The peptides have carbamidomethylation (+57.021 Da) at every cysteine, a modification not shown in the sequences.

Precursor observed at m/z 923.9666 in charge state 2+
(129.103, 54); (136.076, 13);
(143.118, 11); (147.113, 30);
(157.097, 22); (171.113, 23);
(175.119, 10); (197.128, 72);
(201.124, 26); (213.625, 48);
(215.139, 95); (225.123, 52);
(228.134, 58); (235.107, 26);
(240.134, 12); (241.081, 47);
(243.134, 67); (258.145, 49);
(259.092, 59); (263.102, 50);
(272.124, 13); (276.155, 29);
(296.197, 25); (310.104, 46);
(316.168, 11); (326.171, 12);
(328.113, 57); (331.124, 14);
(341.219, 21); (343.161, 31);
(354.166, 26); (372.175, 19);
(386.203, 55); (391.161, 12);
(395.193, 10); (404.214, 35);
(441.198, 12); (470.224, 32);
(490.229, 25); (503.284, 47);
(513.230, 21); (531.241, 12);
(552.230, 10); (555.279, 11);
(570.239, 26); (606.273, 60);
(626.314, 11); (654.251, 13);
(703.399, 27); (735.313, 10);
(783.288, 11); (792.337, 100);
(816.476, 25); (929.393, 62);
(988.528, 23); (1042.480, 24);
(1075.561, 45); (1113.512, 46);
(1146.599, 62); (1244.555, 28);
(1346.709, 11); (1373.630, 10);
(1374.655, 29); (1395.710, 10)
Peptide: EIEESIASGDLSLVQEK (confidence 99%)
Mods: none
Theoretical neutral mass: 1845.9208 Da
Precursor mass error: -1.1 ppm
Matched intensity: 40%
Protein's organism: Saccharomyces cerevisiae
Termini: one end was not made by the enzyme
Explained peaks: 215.14 = a2, 243.13 = b2, 1146.60 = y11, 386.20 = y3-H2O, 129.10 = y1-H2O, 225.12 = b2-H2O, 258.15 = y2-H2O, 503.28 = y4, 1075.56 = y10, 404.21 = y3, 147.11 = y1, 276.16 = y2, 703.40 = y6, 570.24 = b5-H2O, 354.17 = b3-H2O, 816.48 = y7, 988.53 = y9, 341.22 = internal LVQ, 372.18 = b3, 331.12 = internal ASGD, 1346.71 = y13

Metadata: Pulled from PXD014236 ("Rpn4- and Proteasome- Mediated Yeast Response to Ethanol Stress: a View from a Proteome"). Sample origin: Saccharomyces cerevisiae. Proteolytic enzyme: trypsin. Instrument of acquisition: Q Exactive HF.